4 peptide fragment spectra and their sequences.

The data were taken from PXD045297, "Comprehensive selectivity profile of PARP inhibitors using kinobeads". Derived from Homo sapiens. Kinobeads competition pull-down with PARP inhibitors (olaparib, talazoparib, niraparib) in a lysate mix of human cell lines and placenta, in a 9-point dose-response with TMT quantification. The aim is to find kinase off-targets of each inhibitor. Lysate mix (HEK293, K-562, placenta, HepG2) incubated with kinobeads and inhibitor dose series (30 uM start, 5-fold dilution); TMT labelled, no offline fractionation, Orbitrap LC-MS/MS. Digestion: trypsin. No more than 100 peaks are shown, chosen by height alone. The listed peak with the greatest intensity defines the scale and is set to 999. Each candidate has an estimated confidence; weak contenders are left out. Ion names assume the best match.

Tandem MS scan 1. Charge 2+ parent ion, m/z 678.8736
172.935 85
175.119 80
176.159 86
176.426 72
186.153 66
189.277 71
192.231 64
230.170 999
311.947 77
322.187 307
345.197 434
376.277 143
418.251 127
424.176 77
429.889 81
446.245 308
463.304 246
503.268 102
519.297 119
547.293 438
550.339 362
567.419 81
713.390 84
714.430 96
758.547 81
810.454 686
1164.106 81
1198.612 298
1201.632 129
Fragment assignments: y(1) at 376.277; y(2) at 463.304; y(3) at 550.339; y(5) at 810.454; b(1) at 345.197; b(2) at 446.245; b(3) at 547.293; a(2) at 418.251; a(3) at 519.297; cleaved tag at 230.170
Best candidate: (tmt)-DTTPYSSK(tmt), 99%
Modifications: a TMT 6/10/11-plex tag on the N-terminus and a TMT 6/10/11-plex tag on K8; Calculated mass: 1355.7338 Da; Error: -0.9 ppm; Protein's organism: Homo sapiens

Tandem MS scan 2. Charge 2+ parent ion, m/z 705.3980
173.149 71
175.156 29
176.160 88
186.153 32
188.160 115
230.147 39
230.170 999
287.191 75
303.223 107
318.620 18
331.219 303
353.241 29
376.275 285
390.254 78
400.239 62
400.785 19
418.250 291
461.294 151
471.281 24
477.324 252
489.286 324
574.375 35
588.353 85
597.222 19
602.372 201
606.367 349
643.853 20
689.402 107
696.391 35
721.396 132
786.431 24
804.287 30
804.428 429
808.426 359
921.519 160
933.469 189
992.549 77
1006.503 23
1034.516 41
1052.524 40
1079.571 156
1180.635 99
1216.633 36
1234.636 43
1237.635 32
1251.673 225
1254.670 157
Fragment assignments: y(1) at 376.275; y(2) at 477.324; y(3) at 606.367; y(4) at 721.396; y(5) at 808.426; y(6) at 921.519; y(7) at 992.549; y(8) at 1079.571; b(1) at 331.219; b(2) at 418.250; b(3) at 489.286; b(4) at 602.372; b(5) at 689.402; b(6) at 804.428; b(7) at 933.469; b(8) at 1034.516; y(3)-H2O at 588.353; b(2)-H2O at 400.239; b(3)-H2O at 471.281; b(6)-H2O at 786.431; a(1) at 303.223; a(2) at 390.254; a(3) at 461.294; a(4) at 574.375; p-H2O++ at 696.391; cleaved tag at 230.170
Best candidate: (tmt)-TSALSDETK(tmt), 99%
Modifications: a TMT 6/10/11-plex tag on the N-terminus and a TMT 6/10/11-plex tag on K9; Calculated mass: 1408.7815 Da; Error: -0.1 ppm; Protein's organism: Homo sapiens

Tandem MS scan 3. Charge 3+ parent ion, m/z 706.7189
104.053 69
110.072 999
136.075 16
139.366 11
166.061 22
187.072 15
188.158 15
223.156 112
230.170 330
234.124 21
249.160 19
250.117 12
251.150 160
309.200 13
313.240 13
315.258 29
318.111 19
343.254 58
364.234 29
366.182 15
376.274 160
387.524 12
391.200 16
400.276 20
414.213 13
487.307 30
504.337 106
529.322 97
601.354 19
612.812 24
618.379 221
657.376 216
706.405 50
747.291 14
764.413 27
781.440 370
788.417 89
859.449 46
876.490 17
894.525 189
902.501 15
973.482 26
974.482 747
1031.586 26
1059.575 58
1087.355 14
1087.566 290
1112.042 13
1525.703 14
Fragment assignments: y(1) at 376.274; y(2) at 504.337; y(3) at 618.379; y(4) at 781.440; y(5) at 894.525; y(6) at 1031.586; b(1) at 343.254; b(2) at 400.276; b(3) at 529.322; b(4) at 657.376; b(5) at 788.417; b(6) at 859.449; b(7) at 974.482; b(8) at 1087.566; b(9)++ at 612.812; y(2)-NH3 at 487.307; y(3)-NH3 at 601.354; y(4)-NH3 at 764.413; a(1) at 315.258; p++ at 1059.575; internal-GE at 187.072; internal-LH-CO at 223.156; internal-LH at 251.150; internal-MAD at 318.111; internal-LHL at 364.234; internal-LYN at 391.200; internal-HLY at 414.213; immonium M at 104.053; immonium H at 110.072; immonium Y at 136.075; cleaved tag at 230.170
Best candidate: (tmt)-LGEQMADLHLYNQK(tmt), 99%
Modifications: a TMT 6/10/11-plex tag on the N-terminus and a TMT 6/10/11-plex tag on K14; Calculated mass: 2117.1345 Da; Error: +0.2 ppm; Protein's organism: Homo sapiens

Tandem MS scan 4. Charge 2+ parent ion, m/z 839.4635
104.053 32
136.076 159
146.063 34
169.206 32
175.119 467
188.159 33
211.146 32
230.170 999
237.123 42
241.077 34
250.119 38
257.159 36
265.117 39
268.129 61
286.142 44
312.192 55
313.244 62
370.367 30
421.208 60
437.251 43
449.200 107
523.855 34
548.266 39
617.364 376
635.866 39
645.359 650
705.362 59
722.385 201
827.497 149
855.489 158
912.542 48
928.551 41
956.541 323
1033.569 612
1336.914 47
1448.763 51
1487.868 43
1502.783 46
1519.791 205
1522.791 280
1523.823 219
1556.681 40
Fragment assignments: y(1) at 175.119; y(3) at 437.251; y(6) at 722.385; y(9) at 1033.569; b(3) at 645.359; b(5) at 855.489; b(6) at 956.541; y(2)-NH3 at 257.159; y(6)-NH3 at 705.362; a(1) at 146.063; a(3) at 617.364; a(5) at 827.497; a(6) at 928.551; internal-PI at 211.146; internal-TY-CO at 237.123; internal-TY at 265.117; internal-TPS-H2O at 268.129; internal-TPS at 286.142; internal-PIT at 312.192; internal-PSTY at 449.200; immonium M at 104.053; immonium Y at 136.076; cleaved tag at 230.170
Best candidate: (ac)-MNK(tmt)PITPSTYVR, 90%
Modifications: acetylation on the N-terminus and a TMT 6/10/11-plex tag on K3; Calculated mass: 1676.9123 Da; Error: +0.1 ppm; Protein's organism: Homo sapiens